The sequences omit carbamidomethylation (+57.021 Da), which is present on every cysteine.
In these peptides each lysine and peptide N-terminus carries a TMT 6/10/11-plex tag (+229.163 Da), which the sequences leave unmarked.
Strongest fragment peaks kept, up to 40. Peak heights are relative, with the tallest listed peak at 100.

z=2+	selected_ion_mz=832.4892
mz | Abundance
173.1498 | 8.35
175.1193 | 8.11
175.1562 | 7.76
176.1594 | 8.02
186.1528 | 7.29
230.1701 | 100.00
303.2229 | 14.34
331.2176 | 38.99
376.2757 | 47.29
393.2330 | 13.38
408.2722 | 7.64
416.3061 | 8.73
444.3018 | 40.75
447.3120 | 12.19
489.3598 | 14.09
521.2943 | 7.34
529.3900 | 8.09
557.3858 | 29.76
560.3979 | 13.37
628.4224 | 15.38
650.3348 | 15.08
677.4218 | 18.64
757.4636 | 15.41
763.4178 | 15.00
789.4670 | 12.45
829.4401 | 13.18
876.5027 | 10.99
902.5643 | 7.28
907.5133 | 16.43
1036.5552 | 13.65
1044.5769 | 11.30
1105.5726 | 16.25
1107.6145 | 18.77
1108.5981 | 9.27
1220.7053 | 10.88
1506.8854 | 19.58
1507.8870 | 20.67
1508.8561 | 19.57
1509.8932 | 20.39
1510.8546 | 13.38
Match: TILAETEGMLK
Est. probability: 0.99
Other possibilities: none
Modifications: only the fixed ones
Chemical formula: C68[13C]8H132N14[15N]2O22S
Calculated mass: 1662.9632 Da
Intensity explained: 55%
Bonds covered: 9 of 10
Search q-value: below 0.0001
From protein: Ribosome-binding protein 1 (Rrbp1, F1M853)
Protein's organism: Rattus norvegicus
Order not fixed by the main ion series: T6-E7
Peak assignments: 230.1701 = cleaved tag; 303.2229 = a_1; 331.2176 = b_1; 376.2757 = y_1; 416.3061 = a_2; 444.3018 = b_2; 489.3598 = y_2; 529.3900 = a_3; 557.3858 = b_3; 628.4224 = b_4; 677.4218 = y_4; 757.4636 = b_5; 907.5133 = y_6; 1036.5552 = y_7; 1044.5769 = b_8

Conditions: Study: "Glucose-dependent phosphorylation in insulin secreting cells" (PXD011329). Source organism: Rattus norvegicus. Experimental condition: strain: INS-1E; material: cell lysate; medium: Krebs-Ringer bicarbonate HEPES buffer; multiplexed conditions: high glucose 16.7 mM and low glucose 2.5 mM at 5, 30 and 60 min. Proteolysis: trypsin. Spectra were acquired on LTQ Orbitrap Elite.